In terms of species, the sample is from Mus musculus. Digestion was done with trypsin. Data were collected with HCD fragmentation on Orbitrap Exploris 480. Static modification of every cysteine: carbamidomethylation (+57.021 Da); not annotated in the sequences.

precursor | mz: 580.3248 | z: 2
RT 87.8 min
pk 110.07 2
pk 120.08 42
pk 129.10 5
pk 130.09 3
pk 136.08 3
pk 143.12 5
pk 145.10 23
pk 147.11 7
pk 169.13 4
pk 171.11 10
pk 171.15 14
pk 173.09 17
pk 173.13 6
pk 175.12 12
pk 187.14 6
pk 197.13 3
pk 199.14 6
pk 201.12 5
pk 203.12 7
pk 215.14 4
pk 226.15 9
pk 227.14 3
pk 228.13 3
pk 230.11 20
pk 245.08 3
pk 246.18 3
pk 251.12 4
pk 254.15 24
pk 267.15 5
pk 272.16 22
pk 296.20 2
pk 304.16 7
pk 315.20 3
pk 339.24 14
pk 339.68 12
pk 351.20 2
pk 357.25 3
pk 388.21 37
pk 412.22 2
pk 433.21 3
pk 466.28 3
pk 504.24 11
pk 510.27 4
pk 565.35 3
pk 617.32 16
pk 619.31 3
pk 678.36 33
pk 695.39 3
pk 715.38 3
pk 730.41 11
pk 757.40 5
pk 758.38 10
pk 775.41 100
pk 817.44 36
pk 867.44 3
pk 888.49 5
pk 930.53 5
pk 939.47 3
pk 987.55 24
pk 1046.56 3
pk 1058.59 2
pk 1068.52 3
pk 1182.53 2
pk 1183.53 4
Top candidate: TAGLSLLAEER
Match probability: 0.90
Modifications: none | Precursor mass error: +9.1 ppm | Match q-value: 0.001 | Source protein: N-terminal Xaa-Pro-Lys N-methyltransferase 1 (Ntmt1, Q8R2U4) | Position in protein: 196-206 | Taxon: Mus musculus | Residues the ladder does not order: none
What each peak is: 145.10 -> a2; 173.09 -> b2; 175.12 -> y1; 230.11 -> b3; 304.16 -> y2; 412.22 -> b5-H2O; 433.21 -> y3; 504.24 -> y4; 617.32 -> y5; 730.41 -> y6; 817.44 -> y7; 930.53 -> y8; 987.55 -> y9; 1058.59 -> y10
Looks chimeric with: LGTLPPAFSTR, 2+, precursor 580.33. Ions: 171.11 -> b2; 272.16 -> b3; 510.27 -> y4; 678.36 -> y6; 775.41 -> y7; 888.49 -> y8; 1046.56 -> y10